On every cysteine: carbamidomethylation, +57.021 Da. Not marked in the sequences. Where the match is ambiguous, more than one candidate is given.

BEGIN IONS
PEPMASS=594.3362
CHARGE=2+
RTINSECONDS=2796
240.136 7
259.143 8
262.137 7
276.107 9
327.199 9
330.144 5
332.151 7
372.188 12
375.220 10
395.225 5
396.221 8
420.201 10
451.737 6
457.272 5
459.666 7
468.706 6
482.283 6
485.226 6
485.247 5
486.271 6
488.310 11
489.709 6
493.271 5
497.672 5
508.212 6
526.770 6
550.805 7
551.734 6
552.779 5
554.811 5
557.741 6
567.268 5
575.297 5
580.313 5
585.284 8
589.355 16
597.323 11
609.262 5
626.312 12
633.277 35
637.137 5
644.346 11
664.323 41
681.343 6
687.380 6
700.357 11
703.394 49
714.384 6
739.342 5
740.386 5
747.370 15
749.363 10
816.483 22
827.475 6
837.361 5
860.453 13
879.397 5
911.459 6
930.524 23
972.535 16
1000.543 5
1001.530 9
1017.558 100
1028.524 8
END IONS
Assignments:
| m/z | ion |
|---|---|
| 262.14 | y(2) +DK |
| 375.22 | y(3) +L |
| 488.31 | y(4) +L |
| 589.36 | y(5) +T |
| 703.39 | y(6) +N |
| 816.48 | y(7) +I |
| 930.52 | y(8) +N |
| 1017.56 | y(9) +S |
| 372.19 | b(4) |
| 700.36 | b(7) +INT |
| 1000.54 | y(9)-NH3 |
| 240.14 | b(3)-H2O |
Peptide call: AVSNINTLLDK
Estimated probability: 99%
Explained intensity: 39%
Bond coverage: 8 of 10
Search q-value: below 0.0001
Source protein: Ubiquitin protein ligase E3 component n-recognin 4 (UBR4, A0AAA9TU63)
Protein positions: 3800-3810
Organism: Bos taurus
Observed mass: 1186.658 Da
Order not fixed by the main ion series: A1-V2, D10-K11

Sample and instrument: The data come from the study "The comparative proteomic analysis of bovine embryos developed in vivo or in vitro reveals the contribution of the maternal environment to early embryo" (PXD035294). Species: Bos taurus. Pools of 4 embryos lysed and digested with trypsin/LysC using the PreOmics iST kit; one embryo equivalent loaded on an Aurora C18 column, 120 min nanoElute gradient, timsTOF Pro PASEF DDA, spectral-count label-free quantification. Experimental condition: material: pool of 4 embryos; time: 8-12 cell stage. The sample was digested using trypsin. The spectra were recorded on timsTOF.